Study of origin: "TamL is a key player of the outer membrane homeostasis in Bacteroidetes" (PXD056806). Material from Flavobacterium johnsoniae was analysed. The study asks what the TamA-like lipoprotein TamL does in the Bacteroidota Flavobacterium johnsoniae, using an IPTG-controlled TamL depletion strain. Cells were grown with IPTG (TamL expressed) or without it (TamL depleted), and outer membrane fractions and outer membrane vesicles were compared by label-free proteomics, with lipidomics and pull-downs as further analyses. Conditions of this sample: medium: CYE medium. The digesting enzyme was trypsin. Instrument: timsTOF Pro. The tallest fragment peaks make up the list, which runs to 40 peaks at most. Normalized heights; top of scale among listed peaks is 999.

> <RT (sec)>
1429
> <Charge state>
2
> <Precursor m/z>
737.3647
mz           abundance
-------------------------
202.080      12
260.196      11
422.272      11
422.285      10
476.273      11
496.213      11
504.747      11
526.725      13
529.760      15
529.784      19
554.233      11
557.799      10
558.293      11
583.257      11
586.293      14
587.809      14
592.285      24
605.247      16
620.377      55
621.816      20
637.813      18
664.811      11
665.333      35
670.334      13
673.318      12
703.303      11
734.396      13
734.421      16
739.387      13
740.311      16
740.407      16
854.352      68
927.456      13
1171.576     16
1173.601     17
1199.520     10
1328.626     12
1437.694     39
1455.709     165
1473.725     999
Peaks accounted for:
| m/z | ion |
|---|---|
| 422.27 | y3+ |
| 620.38 | y5+ |
| 734.42 | y6+ |
| 557.80 | y9++ |
| 586.29 | y10++ |
| 621.82 | y11++ |
| 665.33 | y12++ |
| 554.23 | b7+ |
| 740.31 | b8+ |
| 854.35 | b9+ |
| 526.73 | b11++ |
| 1199.52 | b12+ |
| 1473.73 | p+ |
Call: GSSAGGHWNPTFKK
Estimated confidence: 99%
Lower-ranked matches: none close
Elemental formula: C66H96N20O19
Theoretical neutral mass: 1472.7161 Da
Explained intensity: 70%
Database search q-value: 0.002
Observed mass: 1472.715 Da
Cleavage: one end was not made by the enzyme